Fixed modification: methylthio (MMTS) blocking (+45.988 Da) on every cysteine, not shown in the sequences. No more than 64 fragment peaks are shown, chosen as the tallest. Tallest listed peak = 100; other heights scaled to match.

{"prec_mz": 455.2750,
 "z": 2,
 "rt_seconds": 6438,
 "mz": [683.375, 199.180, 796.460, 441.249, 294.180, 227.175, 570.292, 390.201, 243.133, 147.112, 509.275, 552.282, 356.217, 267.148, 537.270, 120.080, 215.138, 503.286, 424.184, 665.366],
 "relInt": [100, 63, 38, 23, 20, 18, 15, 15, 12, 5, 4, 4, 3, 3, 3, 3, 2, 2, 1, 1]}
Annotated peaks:
120.080  F immonium
147.112  y1
199.180  a2
215.138  internal LE-CO
227.175  b2
243.133  internal LE
294.180  y2
356.217  internal ILE
390.201  internal LEF
424.184  internal EFF
441.249  y3
503.286  internal ILEF
537.270  internal LEFF
552.282  y4-H2O
570.292  y4
665.366  y5-H2O
683.375  y5
796.460  y6
Rank 1: IILEFFK
How sure: firm, 99%
Mods: none; Mass error: -1.9 ppm; Bond coverage: 6 of 6

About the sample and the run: Proteolytic enzyme: trypsin. Acquired on LTQ Orbitrap Elite.